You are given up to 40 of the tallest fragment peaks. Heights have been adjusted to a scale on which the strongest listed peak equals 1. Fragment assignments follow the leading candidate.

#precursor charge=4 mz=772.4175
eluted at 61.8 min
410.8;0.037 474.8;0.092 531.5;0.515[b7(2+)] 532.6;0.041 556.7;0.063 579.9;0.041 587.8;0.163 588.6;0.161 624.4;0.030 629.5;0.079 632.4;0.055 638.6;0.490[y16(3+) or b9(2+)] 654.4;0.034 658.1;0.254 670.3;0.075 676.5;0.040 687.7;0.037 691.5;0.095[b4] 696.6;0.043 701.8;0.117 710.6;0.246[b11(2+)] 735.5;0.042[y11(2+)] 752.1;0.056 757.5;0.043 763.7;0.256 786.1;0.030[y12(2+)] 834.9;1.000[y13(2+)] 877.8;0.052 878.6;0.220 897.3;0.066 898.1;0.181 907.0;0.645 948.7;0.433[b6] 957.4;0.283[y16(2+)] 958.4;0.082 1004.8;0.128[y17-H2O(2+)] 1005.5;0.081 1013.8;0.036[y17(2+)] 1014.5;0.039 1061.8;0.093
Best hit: (+229.16)-NM(+15.99)TVEQLLTGSPTSPTVEPEK(+229.16)PTR
Probability: 0.90
Calculated monoisotopic mass: 3085.6371 Da; Precursor error: +1.2 ppm; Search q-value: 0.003; Stretches of unproven order: N1-V4, E5-Q6, T9-S11, S14-R24

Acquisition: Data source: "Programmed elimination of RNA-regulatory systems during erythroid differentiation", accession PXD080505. Species in the dataset: Homo sapiens and Mus musculus. Conditions of this sample: material: sorted blood reticulocytes; method: TMT multiplexed, SPS-MS3 with FAIMS; fraction: BPRP fraction 09. Enzymatic digestion was performed using trypsin. The fragmentation method was CID. Fragment tolerance: 0.5 m/z.